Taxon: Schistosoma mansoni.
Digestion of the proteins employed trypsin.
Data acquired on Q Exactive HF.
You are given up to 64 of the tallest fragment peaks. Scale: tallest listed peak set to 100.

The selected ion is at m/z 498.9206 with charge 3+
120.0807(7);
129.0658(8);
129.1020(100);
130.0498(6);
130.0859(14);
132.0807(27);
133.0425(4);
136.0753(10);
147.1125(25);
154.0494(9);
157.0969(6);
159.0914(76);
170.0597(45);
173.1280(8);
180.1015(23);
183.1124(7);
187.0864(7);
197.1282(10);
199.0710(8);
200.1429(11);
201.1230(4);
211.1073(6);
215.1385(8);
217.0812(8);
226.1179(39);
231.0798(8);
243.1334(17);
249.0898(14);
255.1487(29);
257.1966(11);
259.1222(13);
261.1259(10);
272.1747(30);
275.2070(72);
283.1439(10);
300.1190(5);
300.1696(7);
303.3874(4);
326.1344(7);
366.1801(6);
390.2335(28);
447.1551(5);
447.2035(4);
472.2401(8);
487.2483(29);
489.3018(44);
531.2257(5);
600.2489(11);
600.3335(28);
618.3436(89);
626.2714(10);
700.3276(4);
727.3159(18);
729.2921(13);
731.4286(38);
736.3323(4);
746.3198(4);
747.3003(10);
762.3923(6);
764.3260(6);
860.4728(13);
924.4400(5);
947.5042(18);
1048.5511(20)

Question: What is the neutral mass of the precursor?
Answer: 1493.740 Da, the result of (m/z minus 1.00728) times 3.

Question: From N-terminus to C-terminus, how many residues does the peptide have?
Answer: Its length is 12 residues.

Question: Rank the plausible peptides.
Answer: WLM[Oxidation]TSEIEVDKK
Estimated probability: 99%

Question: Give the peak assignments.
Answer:
129.1020	y_1-H2O
130.0859	y_1-NH3
147.1125	y_1
159.0914	imm. W
199.0710	internal SE-H2O
215.1385	internal EI-CO
217.0812	internal SE
231.0798	internal M[Oxidation]T-H2O
243.1334	internal EI
249.0898	internal M[Oxidation]T
257.1966	y_2-H2O
261.1259	internal LM[Oxidation]
272.1747	a_2
275.2070	y_2
300.1696	b_2
390.2335	y_3
447.2035	b_3
472.2401	internal EVDK
489.3018	y_4
600.3335	y_5-H2O
618.3436	y_5
700.3276	b_6-CH4SO
731.4286	y_6
736.3323	a_6
746.3198	b_6-H2O
764.3260	b_6
860.4728	y_7
947.5042	y_8
1048.5511	y_9

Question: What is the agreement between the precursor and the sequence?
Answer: The theoretical value, m/z 498.9218, yields a relative error of -2.4 ppm.

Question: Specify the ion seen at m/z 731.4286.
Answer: Identity of m/z 731.4286: y_6 - the last 6 residues (IEVDKK), charge 1+.